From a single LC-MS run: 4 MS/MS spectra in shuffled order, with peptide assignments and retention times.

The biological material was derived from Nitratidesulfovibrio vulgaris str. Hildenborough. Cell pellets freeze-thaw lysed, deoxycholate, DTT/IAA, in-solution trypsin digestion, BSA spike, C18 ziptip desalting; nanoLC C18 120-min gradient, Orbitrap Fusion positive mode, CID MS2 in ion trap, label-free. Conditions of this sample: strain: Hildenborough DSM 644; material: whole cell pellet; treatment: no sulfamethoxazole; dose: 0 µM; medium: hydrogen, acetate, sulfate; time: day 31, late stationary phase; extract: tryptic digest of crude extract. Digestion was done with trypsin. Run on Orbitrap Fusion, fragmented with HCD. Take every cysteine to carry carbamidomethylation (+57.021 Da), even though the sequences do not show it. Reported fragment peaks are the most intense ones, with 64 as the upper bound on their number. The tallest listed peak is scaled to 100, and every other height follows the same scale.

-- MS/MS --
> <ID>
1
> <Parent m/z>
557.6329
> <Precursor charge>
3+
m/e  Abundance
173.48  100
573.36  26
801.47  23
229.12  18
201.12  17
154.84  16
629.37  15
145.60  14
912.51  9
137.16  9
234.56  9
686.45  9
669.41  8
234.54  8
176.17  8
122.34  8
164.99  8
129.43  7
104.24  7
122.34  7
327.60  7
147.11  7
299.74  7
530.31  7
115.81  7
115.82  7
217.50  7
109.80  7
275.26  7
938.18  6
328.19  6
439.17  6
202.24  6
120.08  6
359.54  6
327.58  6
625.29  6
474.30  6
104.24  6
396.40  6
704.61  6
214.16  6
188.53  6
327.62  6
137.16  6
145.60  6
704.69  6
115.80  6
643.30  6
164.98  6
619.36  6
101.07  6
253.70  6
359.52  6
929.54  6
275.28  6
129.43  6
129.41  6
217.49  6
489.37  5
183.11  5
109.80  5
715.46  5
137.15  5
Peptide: EVVEEGVQDIVDLVK
Match confidence: 0.99
Alternative assignments: nothing close
Assigned peaks: 101.07: Q immonium; 147.11: y1; 201.12: a2; 229.12: b2; 328.19: b3; 474.30: y4; 573.36: y5; 625.29: b6-H2O; 643.30: b6; 686.45: y6; 801.47: y7; 912.51: y8-NH3; 929.54: y8
RT (min): 103.5

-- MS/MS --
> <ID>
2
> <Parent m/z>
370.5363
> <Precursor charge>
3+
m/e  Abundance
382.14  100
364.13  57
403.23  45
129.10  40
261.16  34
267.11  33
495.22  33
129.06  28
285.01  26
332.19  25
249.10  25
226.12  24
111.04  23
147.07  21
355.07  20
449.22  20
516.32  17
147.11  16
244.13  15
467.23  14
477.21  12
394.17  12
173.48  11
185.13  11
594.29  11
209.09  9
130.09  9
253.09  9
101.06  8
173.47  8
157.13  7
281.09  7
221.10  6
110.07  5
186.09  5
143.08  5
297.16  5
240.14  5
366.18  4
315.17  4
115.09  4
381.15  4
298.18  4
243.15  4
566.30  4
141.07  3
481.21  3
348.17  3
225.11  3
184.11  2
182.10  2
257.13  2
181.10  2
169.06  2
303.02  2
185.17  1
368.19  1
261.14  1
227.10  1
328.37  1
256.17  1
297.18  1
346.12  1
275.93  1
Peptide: EHDIVLAANK
Match confidence: 0.99
Alternative assignments: nothing close
Assigned peaks: 110.07: H immonium; 115.09: int AA-CO; 129.10: y1-H2O; 130.09: y1-NH3; 143.08: int AA; 147.11: y1; 157.13: int LA-CO; 185.13: int LA; 186.09: int AN; 243.15: y2-H2O; 244.13: y2-NH3; 249.10: b2-H2O; 253.09: int HD; 256.17: int LAA; 257.13: int AAN; 261.16: y2; 267.11: b2; 315.17: y3-NH3; 332.19: y3; 364.13: b3-H2O; 366.18: int HDI; 382.14: b3; 403.23: y4; 467.23: a4; 477.21: b4-H2O; 495.22: b4; 516.32: y5; 566.30: a5; 594.29: b5
RT (min): 48.4

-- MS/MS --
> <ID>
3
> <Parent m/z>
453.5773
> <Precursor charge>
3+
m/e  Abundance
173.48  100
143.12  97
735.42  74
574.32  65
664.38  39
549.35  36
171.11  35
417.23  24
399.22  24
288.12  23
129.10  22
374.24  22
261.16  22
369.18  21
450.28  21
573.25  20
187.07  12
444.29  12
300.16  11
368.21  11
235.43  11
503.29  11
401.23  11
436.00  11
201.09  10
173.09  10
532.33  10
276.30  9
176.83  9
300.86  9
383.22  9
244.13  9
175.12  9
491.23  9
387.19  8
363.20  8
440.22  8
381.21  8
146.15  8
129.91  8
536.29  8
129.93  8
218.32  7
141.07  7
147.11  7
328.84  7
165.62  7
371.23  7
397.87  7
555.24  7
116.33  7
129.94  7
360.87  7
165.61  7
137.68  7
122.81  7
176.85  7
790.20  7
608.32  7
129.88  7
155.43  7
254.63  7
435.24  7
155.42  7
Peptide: ADVTADIVAELNK
Match confidence: 0.99
Alternative assignments: nothing close
Assigned peaks: 129.10: y1-H2O; 147.11: y1; 187.07: b2; 244.13: y2-NH3; 261.16: y2; 288.12: int TAD; 300.16: int ADI; 369.18: b4-H2O; 374.24: y3; 387.19: b4; 440.22: b5-H2O; 503.29: y4; 555.24: b6-H2O; 573.25: b6; 574.32: y5
RT (min): 70.7

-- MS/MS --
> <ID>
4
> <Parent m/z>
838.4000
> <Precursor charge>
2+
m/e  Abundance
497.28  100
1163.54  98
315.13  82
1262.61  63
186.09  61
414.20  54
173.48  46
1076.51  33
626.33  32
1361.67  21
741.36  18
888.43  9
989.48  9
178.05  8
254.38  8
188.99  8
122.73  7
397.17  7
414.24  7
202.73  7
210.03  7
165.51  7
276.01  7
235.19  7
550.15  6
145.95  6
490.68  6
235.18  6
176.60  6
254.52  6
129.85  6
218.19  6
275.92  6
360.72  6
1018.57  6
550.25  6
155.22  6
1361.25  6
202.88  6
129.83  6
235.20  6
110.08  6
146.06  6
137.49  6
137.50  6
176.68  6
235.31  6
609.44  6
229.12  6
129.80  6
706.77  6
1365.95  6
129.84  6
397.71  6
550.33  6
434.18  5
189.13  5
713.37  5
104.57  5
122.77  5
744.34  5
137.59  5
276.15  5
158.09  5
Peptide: NAEVVSSTFDEPPQR
Match confidence: 0.99
Alternative assignments: nothing close
Assigned peaks: 158.09: a2; 186.09: b2; 229.12: int EV; 315.13: b3; 397.17: b4-NH3; 414.20: b4; 497.28: y4; 626.33: y5; 741.36: y6; 888.43: y7; 989.48: y8; 1076.51: y9; 1163.54: y10; 1262.61: y11; 1361.67: y12
RT (min): 39.1